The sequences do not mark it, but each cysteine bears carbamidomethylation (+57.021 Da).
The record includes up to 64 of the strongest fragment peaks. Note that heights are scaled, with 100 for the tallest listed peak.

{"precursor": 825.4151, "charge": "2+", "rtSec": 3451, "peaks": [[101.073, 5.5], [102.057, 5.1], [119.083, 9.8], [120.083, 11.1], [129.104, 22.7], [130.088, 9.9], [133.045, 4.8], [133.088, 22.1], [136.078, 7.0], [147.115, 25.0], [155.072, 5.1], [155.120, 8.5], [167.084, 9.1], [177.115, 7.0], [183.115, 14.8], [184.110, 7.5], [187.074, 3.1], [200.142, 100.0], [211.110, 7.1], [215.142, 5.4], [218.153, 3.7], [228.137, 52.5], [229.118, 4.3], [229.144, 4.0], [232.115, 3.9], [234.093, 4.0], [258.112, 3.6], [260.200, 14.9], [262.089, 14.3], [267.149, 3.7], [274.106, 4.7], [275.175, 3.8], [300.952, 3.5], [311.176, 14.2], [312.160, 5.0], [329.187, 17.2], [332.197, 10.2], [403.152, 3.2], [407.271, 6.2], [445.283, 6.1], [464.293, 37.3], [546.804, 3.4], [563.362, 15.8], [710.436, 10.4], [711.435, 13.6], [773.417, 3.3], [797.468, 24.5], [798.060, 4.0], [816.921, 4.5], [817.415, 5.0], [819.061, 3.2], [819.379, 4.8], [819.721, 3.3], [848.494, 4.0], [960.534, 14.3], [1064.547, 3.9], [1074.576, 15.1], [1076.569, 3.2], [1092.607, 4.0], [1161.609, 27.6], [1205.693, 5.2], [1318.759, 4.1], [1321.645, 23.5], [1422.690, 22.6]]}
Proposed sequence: NLTCSNYSFVGFLK (almost certain, 99%)
Modified residues: only the fixed ones
Molecular formula: C75H112N18O22S
Calculated monoisotopic mass: 1648.7919 Da
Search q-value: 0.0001
Source protein: Glycosyl transferase family 1 (CKN69_01955, A0A2R7ZYX0)
Organism: Carnobacterium divergens
Measured neutral mass: 1648.816 Da
Order not fixed by the main ion series: N1-L2
Matched peaks: 120.083 -> imm(F), 129.104 -> y1-H2O+, 130.088 -> y1-NH3+, 133.045 -> imm(C(cam)), 136.078 -> imm(Y), 147.115 -> y1+, 200.142 -> a2+, 211.110 -> b2-NH3+, 215.142 -> internal-LT, 228.137 -> b2+, 234.093 -> internal-TC-CO, 260.200 -> y2+, 262.089 -> internal-TC, 311.176 -> b3-H2O+, 312.160 -> b3-NH3+, 329.187 -> b3+, 407.271 -> y3+, 464.293 -> y4+, 563.362 -> y5+, 710.436 -> y6+, 797.468 -> y7+, 960.534 -> y8+, 1074.576 -> y9+, 1161.609 -> y10+, 1321.645 -> y11+, 1422.690 -> y12+

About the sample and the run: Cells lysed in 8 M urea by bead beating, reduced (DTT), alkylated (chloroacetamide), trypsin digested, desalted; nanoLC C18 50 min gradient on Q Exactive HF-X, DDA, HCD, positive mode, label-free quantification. Recorded for this sample: material: bacterial cells; medium: meat simulation medium; time: exponential growth phase. Cleavage enzyme: trypsin. Fragment spectra were generated by HCD and measured on Q Exactive HF-X.